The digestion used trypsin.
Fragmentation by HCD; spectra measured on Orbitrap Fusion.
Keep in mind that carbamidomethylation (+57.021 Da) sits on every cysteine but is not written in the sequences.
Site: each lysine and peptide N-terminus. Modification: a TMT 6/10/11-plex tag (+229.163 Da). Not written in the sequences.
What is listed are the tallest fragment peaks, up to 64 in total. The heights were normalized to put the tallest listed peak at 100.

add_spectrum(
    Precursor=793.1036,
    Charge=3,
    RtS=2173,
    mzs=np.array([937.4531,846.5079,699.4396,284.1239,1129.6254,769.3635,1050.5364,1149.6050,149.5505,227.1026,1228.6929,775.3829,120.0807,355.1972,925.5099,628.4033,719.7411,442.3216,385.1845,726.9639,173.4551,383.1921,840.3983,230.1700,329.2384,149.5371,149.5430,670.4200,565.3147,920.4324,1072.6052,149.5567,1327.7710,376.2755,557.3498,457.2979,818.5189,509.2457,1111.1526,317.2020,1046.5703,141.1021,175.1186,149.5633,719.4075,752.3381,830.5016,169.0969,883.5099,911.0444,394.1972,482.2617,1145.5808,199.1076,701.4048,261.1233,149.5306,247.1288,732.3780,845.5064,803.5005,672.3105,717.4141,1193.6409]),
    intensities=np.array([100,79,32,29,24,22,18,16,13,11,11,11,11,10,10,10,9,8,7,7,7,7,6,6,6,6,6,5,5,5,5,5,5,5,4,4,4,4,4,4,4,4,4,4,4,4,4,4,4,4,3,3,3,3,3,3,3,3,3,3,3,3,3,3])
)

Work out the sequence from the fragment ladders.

The precursor sits at m/z 793.1036 with charge 3+, so the neutral mass is 2376.289 Da.

y ions read from the C-terminal end; the starting point is water plus a proton (19.018):
y1 175.1186: +156.1008 = R
y 509.2457: +334.1271 = an unresolved gap
y 672.3105: +163.0648 = Y
y 769.3635: +97.0530 = P
y 840.3983: +71.0348 = A
y 937.4531: +97.0548 = P
y 1050.5364: +113.0833 = L/I
y 1149.6050: +99.0686 = V
MH+ minus the last y ion: 1227.69 = an unresolved gap

Start at 1.007 (a proton) and follow the b series from the N-terminus:
b1 329.2384: +328.2311 = V with the terminal +229.16
b2 442.3216: +113.0832 = L/I
b3 628.4033: +186.0817 = W
b4 699.4396: +71.0363 = A
b5 846.5079: +147.0683 = F
b7 1072.6052: +226.0973 = possibly E + P
b8 1129.6254: +57.0202 = G
b9 1228.6929: +99.0675 = V
b10 1327.7710: +99.0781 = V

That gives VLWAF(226.0973 Da)GVVLPAPY(334.1271 Da)R; these steps do not settle the rest. Each L may be isoleucine.

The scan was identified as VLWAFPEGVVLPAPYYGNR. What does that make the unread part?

- PE: calculated 226.095, observed 226.0973
- YGN: calculated 334.128, observed 334.1271
Its calculated mass is 2376.283 Da, and the precursor gives 2376.289.

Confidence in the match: 0.99
What each peak is: imm F at 120.0807, int(PA-CO) at 141.1021, int(PA) at 169.0969, y1 at 175.1186, int(PE-CO) at 199.1076, int(PE) at 227.1026, intact tag at 230.1700, int(PY) at 261.1233, int(PEG) at 284.1239, b1 at 329.2384, int(PEGV) at 383.1921, y6++ at 385.1845, b2 at 442.3216, int(PEGVV) at 482.2617, y4 at 509.2457, b3 at 628.4033, y5 at 672.3105, b4 at 699.4396, y6-NH3 at 752.3381, y6 at 769.3635, y7 at 840.3983, b5 at 846.5079, y8-NH3 at 920.4324, y8 at 937.4531, y9 at 1050.5364, b7 at 1072.6052, b8 at 1129.6254, y10 at 1149.6050, b9 at 1228.6929, b10 at 1327.7710